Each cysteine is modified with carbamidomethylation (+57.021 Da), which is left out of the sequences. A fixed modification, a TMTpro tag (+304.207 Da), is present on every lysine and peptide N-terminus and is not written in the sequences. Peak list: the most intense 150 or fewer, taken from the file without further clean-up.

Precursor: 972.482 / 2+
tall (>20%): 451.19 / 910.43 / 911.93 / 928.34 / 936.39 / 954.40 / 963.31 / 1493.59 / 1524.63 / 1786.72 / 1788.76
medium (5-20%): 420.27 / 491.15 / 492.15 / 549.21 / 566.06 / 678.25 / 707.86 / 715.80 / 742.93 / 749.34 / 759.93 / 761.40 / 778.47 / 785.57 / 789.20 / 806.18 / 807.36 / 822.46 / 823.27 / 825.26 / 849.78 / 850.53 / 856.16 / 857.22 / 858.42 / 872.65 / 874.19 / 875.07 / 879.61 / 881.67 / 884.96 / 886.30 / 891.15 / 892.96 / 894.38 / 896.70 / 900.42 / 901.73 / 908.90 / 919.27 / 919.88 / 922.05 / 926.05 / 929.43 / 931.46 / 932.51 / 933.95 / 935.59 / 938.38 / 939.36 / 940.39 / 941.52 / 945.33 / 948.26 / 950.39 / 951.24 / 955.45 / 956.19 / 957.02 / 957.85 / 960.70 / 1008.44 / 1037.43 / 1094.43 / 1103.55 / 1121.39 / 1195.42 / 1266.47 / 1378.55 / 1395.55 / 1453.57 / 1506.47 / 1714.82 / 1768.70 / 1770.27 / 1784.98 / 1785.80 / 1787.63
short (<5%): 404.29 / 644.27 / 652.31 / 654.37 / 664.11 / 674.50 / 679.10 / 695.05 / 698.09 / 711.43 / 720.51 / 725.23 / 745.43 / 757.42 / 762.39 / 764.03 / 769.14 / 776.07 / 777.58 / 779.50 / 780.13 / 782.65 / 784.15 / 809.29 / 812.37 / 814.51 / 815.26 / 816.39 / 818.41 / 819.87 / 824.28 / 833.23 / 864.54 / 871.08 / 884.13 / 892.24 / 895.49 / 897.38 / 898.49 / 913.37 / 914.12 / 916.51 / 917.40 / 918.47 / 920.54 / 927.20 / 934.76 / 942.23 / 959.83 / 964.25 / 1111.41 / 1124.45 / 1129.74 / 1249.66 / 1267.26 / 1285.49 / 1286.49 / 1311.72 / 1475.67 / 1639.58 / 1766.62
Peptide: DEEATGTIQEDYLR 0.99
Molecular formula: C76[13C]7H131N19[15N]2O32 | Intensity explained: 24% | Backbone bonds with an ion: 10 of 13 | Measured neutral mass: 1942.949 Da | Cleavage: one end was not made by the enzyme
Ions assigned: 451.19 y3 | 566.06 y4 | 823.27 y6 | 936.39 y7 | 1037.43 y8 | 1094.43 y9 | 1195.42 y10 | 1266.47 y11 | 1395.55 y12 | 1524.63 y13 | 420.27 b1 | 549.21 b2 | 678.25 b3 | 749.34 b4 | 1008.44 b7 | 1121.39 b8 | 1378.55 b10 | 1493.59 b11 | 918.47 y7-H2O | 1103.55 b8-H2O | 1475.67 b11-H2O | 963.31 p-H2O++ | 679.10 b3 M+1 | 824.28 y6 M+1

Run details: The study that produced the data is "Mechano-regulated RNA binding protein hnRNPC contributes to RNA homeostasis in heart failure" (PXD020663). The sample originates from Homo sapiens. FASP tryptic digestion, TMTpro 16-plex or TMT 10-plex labelling, basic reversed-phase prefractionation into 10 concatenated fractions, nanoLC on C18 Orbitrap Fusion Lumos, data-dependent SPS-MS3 reporter quantitation. For digestion, trypsin was used. MS/MS on Orbitrap Fusion Lumos, fragmentation by CID. Fragment m/z values are accurate only to about 0.5.